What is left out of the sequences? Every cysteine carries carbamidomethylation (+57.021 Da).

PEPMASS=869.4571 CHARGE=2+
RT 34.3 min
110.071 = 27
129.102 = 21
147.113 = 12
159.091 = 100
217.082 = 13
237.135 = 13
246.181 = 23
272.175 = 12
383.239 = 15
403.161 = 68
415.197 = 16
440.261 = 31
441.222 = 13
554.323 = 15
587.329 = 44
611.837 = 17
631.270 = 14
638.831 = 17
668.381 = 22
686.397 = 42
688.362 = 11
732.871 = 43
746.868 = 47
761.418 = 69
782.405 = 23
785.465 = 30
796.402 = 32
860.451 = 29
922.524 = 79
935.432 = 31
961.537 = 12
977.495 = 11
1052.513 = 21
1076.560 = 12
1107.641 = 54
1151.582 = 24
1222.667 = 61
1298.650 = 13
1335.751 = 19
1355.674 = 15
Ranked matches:
* TDWLDGKHVVFGHVK (0.99)
Molecular formula: C81H120N22O21
Calculated mass: 1736.8998 Da
Backbone bonds with an ion: 12 of 14
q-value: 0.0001
Protein's organism: Homo sapiens
Observed mass: 1736.900 Da
Annotated peaks:
159.091  W immonium
922.524  y8
761.418  y13++
403.161  b3
1222.667  y11
1107.641  y10
746.868  b13++
587.329  y5
686.397  y6
796.402  b14++
935.432  b8-H2O
440.261  y4
785.465  y7
860.451  p-H2O++
110.071  H immonium
1151.582  b10
246.181  y2
668.381  y12++
1052.513  b9
129.102  y1-H2O
1335.751  y12
611.837  y11++
415.197  DWL internal
554.323  y10++
383.239  y3
1355.674  b12
631.270  b5
237.135  HV internal
1298.650  b11
217.082  b2
441.222  VFGH internal
147.113  y1

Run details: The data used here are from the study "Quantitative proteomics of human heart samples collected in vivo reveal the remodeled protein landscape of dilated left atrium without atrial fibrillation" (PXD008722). Derived from Homo sapiens. Conditions of this sample: material: right atrium biopsy; clinical group: mitral valve regurgitation; fraction: 5. Enzymatic digestion was performed using trypsin. MS instrument: Q Exactive | fragmentation: HCD.